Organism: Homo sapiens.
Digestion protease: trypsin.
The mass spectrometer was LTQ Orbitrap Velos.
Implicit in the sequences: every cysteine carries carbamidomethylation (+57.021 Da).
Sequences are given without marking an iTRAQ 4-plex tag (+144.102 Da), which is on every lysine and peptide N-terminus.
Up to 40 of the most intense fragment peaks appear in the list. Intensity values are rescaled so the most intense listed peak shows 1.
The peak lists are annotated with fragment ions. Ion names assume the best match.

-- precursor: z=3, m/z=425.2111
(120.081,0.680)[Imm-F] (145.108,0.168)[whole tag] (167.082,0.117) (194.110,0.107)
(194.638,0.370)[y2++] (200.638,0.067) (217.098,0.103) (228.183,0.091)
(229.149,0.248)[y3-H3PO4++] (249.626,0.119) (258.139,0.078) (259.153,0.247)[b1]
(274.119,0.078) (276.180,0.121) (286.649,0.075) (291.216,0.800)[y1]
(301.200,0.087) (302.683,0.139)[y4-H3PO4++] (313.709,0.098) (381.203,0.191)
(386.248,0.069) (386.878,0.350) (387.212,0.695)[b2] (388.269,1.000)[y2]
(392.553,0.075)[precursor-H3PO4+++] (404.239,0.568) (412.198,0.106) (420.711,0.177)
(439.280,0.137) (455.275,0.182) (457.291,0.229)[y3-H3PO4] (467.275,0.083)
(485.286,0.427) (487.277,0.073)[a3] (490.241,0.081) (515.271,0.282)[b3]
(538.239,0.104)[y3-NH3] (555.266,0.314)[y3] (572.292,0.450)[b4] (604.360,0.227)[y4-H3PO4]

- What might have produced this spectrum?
  NQQGFS[+79.9663]PK
Assignment confidence: 0.99
Not ruled out: n/a